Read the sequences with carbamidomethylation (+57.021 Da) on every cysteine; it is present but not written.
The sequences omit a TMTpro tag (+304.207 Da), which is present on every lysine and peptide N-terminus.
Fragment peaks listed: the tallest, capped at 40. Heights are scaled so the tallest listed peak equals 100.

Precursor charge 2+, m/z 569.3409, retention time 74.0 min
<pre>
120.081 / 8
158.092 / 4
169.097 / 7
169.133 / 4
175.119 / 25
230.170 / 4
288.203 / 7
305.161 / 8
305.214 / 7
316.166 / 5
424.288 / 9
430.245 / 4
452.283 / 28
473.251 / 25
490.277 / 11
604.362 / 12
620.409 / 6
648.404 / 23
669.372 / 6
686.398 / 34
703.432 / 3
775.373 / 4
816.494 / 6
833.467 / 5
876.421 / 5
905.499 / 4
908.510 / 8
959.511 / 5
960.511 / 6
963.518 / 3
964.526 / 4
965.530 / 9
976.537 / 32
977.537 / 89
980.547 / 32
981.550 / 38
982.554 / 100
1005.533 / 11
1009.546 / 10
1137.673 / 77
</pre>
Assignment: FPVPAFR 0.98
Modified residues: only the fixed ones
Formula: C50[13C]7H85N11[15N]2O11
Precursor mass error: +0.5 ppm
Matched intensity: 41%
Bond coverage: 4 of 6
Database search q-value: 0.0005
Protein: Rab-like protein 6 (Rabl6, A6JT87)
Protein positions: 617-623
Precursor neutral mass: 1136.667 Da
Order not shown by the fragments: P2-V3, P4-A5
Explained peaks:
  120.081 immonium F
  158.092 y1-NH3
  175.119 y1
  305.161 y2-NH3
  305.214 intact tag
  316.166 int. PAF
  424.288 a1
  452.283 b1
  473.251 y4-NH3
  490.277 y4
  620.409 a3
  648.404 b3
  669.372 y6-NH3
  686.398 y6
  816.494 b5
  1137.673 precursor
Looks chimeric with: LGEVQTGWEDLR, 3+, precursor 569.64. Ions: y2 288.203, b3 604.362, b4 703.432, y6 775.373, y7 876.421

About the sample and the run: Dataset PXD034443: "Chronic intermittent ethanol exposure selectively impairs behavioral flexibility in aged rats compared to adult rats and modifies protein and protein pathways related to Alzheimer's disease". The sample material stems from Rattus norvegicus. Sample details: material: hippocampus; time: young adult (8 weeks old at start); tmt mix: ethanol gavage and water gavage rats; fraction: 20. The digesting enzyme was trypsin. The measurements were made on Q Exactive HF.